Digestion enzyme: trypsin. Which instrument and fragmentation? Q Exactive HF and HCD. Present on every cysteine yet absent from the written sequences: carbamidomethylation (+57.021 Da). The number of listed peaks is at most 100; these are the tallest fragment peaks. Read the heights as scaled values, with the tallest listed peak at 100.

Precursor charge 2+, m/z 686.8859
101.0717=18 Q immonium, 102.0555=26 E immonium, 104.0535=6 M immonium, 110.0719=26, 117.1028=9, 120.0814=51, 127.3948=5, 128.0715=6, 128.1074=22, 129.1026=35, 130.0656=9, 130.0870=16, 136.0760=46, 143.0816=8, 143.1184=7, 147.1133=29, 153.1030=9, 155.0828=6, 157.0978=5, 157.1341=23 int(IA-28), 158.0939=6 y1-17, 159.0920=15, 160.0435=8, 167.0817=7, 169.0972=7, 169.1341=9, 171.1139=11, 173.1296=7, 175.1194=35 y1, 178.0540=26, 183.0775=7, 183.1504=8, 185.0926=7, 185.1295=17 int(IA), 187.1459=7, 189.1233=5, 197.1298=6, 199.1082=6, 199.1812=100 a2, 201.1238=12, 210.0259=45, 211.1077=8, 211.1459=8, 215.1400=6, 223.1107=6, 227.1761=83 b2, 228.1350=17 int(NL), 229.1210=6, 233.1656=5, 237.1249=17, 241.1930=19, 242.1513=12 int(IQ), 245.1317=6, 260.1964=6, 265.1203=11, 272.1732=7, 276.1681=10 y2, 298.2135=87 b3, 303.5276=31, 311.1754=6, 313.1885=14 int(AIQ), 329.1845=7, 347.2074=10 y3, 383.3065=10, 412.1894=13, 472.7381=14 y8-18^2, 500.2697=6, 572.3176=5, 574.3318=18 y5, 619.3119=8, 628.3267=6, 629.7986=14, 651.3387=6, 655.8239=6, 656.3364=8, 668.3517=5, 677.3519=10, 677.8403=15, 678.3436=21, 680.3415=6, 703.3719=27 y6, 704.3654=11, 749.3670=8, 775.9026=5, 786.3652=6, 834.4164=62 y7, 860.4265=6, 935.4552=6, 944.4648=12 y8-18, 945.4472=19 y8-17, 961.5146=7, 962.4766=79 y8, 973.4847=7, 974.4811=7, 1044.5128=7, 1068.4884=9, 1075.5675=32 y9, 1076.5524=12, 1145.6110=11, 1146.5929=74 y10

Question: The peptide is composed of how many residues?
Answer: 12 residues long.

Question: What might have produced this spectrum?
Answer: LIAIQMENLATR - 0.99